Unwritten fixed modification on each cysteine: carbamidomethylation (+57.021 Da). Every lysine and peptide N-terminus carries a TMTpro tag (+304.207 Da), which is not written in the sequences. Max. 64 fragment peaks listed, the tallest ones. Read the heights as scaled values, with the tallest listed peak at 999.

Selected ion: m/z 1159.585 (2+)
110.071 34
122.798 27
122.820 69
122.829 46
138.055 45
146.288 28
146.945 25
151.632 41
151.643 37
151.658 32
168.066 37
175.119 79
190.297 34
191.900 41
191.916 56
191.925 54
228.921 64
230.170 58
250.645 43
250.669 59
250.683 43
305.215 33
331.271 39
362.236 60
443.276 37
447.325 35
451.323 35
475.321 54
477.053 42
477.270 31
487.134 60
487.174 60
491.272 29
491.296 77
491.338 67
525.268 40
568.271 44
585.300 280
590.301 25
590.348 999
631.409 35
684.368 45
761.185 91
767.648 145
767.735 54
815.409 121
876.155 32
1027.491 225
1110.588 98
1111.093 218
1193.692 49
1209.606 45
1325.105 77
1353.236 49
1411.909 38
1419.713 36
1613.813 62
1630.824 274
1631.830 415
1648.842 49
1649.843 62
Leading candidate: GIDPPQVLS[+79.9663]PDMVPPSER, probability 99%
Formula: C92[13C]7H162N23[15N]2O34PS
Theoretical neutral mass: 2317.1350 Da
Intensity explained: 58%
Cleavages seen: 8 of 17
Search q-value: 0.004
From protein: Epidermal growth factor receptor substrate 15-like 1 (Eps15l1, Q60902)
Organism: Mus musculus
Order not shown by the fragments: P4-S9, P10-D11, P14-E17
Matched peaks: 175.119 y1 | 305.215 tag ion | 362.236 b1 | 447.325 a2 | 475.321 b2 | 568.271 y5-NH3 | 585.300 y5 | 590.348 b3 | 684.368 y6 | 815.409 y7 | 1027.491 y9 | 1110.588 p-H3PO4++ | 1111.093 p-H3PO4++ M+1 | 1193.692 b9-H3PO4 | 1630.824 y15-H3PO4 | 1631.830 y15-H3PO4 M+1

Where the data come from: The specimen is from Mus musculus. Recorded for this sample: material: whole brain; time: postnatal day 21; extract: phosphopeptide immunoaffinity enrichment. Protease: trypsin. Precursors were fragmented using HCD; instrument: Orbitrap Fusion.